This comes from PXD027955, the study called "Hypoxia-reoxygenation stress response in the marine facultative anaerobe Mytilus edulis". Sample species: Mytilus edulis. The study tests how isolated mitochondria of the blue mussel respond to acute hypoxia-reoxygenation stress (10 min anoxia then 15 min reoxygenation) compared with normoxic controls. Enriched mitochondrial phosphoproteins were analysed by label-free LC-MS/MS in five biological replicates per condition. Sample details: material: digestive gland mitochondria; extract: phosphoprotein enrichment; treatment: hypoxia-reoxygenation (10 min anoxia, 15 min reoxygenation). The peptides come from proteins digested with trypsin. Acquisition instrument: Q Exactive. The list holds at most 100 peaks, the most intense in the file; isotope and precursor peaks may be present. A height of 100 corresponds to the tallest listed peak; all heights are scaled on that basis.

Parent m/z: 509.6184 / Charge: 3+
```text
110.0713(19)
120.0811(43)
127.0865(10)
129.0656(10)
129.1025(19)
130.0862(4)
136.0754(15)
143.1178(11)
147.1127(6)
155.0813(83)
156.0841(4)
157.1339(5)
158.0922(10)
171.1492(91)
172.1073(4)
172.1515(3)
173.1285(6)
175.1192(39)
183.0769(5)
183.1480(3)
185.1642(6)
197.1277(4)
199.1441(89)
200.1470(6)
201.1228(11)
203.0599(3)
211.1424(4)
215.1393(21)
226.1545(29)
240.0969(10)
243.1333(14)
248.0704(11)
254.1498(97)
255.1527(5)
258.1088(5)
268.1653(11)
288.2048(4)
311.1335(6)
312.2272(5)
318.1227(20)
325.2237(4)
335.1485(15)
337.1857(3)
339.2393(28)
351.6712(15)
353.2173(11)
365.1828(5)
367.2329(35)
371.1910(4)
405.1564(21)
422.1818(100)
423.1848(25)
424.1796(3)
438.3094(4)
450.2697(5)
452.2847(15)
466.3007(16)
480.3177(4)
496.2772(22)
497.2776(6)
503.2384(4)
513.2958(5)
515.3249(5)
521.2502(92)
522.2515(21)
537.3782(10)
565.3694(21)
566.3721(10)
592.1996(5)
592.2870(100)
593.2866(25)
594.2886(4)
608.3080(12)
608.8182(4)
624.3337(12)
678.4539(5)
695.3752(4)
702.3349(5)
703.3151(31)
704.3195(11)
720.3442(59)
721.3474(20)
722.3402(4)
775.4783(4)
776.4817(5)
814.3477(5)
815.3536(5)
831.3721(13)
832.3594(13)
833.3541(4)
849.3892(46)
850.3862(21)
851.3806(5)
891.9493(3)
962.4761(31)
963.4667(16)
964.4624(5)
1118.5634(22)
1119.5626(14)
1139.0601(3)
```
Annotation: y1 +R at 175.12, y2 +C[Carbamidomethyl] at 335.15, y3 +S at 422.18, y4 +V at 521.25, y5 +A at 592.29, y6 +Q at 720.34, y7 +E at 849.39, y8 +L at 962.48, y10 +GV at 1118.56, y11^2+ +P at 608.31, b2 +VV at 199.14, b3 +L at 312.23, b5 +PG at 466.30, b6 +V at 565.37, b7 +L at 678.45, y1-17 at 158.09, y2-17 at 318.12, y3-17 at 405.16, y4-18 at 503.24, y6-18 at 702.33, y6-17 at 703.32, y6-18^2+ at 351.67, y7-18 at 831.37, y7-17 at 832.36, a2 at 171.15, a5 at 438.31, a6 at 537.38, int(PG-28) at 127.09, int(PG) at 155.08, int(LP-28) at 183.15, int(LP) at 211.14, int(LE-28) at 215.14, int(EQ-18) at 240.10, int(LE) at 243.13, int(SC[Carbamidomethyl]) at 248.07, int(PGV) at 254.15, int(EQ) at 258.11, int(LPG) at 268.17, int(VLPG) at 367.23, int(LEQ) at 371.19, int(PGVLE) at 496.28, int(PGVLEQ) at 624.33, int(PG) 13C at 156.08, a2 13C at 172.15, b2 13C at 200.15, int(PGV) 13C at 255.15, y3 13C at 423.18, int(PGVLE) 13C at 497.28, y4 13C at 522.25, b6 13C at 566.37, y5 13C at 593.29, y5 13C2 at 594.29, y6-17 13C at 704.32, y6 13C at 721.35, y7 13C at 850.39, y10 13C at 1119.56
Best hit: VVLPGVLEQAVSC[Carbamidomethyl]R (confidence 99%)
Mods: carbamidomethylation on C13
Monoisotopic mass: 1525.8286 Da
Precursor mass error: +3.1 ppm
Matched intensity: 79%
Cleavages seen: 12 of 13
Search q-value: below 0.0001
Protein: Vacuolar protein sorting-associated protein 35 (MEDL_10912, A0A8S3QNE7)
Location: 245-258
Species: Mytilus edulis